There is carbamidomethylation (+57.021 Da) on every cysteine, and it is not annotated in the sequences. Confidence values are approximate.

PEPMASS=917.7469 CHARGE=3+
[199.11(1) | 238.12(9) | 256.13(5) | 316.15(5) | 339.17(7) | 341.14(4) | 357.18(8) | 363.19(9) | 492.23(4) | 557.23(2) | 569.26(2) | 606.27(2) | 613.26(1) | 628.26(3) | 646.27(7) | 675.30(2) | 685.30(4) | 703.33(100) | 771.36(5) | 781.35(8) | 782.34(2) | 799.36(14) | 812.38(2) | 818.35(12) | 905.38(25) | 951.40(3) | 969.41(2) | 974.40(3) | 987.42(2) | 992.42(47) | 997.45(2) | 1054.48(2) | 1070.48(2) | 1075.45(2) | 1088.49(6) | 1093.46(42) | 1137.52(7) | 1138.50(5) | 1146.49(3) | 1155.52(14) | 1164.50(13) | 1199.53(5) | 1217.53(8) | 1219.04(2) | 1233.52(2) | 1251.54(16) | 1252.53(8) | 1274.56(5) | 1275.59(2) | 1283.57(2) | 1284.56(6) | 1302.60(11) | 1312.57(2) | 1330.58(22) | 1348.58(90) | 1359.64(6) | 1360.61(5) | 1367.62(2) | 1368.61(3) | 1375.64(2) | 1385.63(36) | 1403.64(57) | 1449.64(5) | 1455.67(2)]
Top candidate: SVESTASHPTGTFTPSATSSDPNESEK
Confidence in the match: high, 99%
Elemental formula: C113H175N31O49
Calculated monoisotopic mass: 2750.2155 Da
Precursor mass error: +1.2 ppm
Backbone bonds with an ion: 17 of 26
Neutral mass: 2750.219 Da
Stretches of unproven order: S1-E3, S4-H8, P9-T10, S25-K27
Assigned peaks:
y3	363.19
y4	492.23
y5	606.27
y6	703.33
y7	818.35
y8	905.38
y9	992.42
y10	1093.46
y11	1164.50
y12	1251.54
y13	1348.58
y14	1449.64
b3	316.15
b8	799.36
b10	997.45
b11	1054.48
b12	1155.52
b13	1302.60
b14	1403.64
y9-H2O	974.40
y10-H2O	1075.45
y11-H2O	1146.49
y12-H2O	1233.52
y13-H2O	1330.58
y25-NH3²⁺	1274.56
b8-H2O	781.35
b12-H2O	1137.52
b12-H2O²⁺	569.26
b14-H2O	1385.63
a8	771.36
a14	1375.64
internal-PT	199.11
internal-PTG-H2O	238.12
internal-PTG	256.13
internal-PNE	341.14
internal-PTGT	357.18

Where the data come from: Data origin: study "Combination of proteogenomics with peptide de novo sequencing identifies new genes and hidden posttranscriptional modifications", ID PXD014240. Origin (species): Sordaria macrospora. The sample: strain: R19027 (wild type); genotype: wild type; genome: PRJNA391581; material: mycelium; time: 7 days; medium: BMM liquid medium; method: trypsin digestion, pH 8. Protease for the digest: trypsin.